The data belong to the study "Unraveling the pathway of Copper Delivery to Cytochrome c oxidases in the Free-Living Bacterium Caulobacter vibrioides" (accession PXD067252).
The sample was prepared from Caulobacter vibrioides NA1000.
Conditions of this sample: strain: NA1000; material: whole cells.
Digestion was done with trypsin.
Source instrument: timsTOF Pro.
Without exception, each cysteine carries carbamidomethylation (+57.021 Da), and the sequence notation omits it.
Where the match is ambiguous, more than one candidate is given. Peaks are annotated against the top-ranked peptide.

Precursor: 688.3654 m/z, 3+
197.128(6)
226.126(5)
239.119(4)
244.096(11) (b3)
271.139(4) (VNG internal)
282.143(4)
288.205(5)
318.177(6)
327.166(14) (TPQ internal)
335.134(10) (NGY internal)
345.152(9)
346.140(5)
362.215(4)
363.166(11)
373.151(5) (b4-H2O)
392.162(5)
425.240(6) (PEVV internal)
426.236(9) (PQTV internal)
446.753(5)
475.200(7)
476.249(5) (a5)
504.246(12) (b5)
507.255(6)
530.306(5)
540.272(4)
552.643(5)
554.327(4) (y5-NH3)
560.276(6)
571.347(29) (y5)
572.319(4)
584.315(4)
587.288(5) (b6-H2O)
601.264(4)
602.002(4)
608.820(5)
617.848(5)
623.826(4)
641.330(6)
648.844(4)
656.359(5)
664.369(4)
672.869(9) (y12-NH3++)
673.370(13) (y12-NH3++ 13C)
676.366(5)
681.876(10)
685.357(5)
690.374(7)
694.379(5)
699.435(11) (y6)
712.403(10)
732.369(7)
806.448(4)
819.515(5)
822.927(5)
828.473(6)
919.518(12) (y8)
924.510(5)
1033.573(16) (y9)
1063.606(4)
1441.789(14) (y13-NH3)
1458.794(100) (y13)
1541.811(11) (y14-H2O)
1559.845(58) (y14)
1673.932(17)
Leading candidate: GDAFITPQTVNGYKPEVVK - 0.90
Modified residues: none | Calculated monoisotopic mass: 2062.0735 Da | Explained intensity: 59% | Cleavages seen: 7 of 18 | Protein: TonB-dependent receptor (CCNA_00338, A0A0H3C5N1)